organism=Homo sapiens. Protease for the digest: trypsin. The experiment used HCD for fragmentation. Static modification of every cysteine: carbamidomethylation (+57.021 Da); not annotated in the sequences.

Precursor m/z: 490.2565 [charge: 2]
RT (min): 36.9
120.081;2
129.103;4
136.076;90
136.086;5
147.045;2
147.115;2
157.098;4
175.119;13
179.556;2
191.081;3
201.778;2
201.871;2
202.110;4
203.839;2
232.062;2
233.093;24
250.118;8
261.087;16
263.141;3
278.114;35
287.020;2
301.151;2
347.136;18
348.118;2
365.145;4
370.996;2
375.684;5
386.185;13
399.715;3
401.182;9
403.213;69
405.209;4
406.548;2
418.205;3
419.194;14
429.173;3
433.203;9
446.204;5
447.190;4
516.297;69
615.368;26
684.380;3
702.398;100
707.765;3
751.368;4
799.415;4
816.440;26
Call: YNSVIPMR (confidence 0.99)
Mods: none | Error: +2.8 ppm | Bonds covered: 6 of 7 | Precursor neutral mass: 978.498 Da | Order taken from the database: P6-M7
Marked peaks: 175.119 is y1, 403.213 is y3, 516.297 is y4, 615.368 is y5, 702.398 is y6, 816.440 is y7, 278.114 is b2, 365.145 is b3, 386.185 is y3-NH3, 684.380 is y6-H2O, 799.415 is y7-NH3, 399.715 is y7-H2O 2+, 261.087 is b2-NH3, 347.136 is b3-H2O, 348.118 is b3-NH3, 446.204 is b4-H2O, 447.190 is b4-NH3, 250.118 is a2, 301.151 is int NSV, 136.076 is imm Y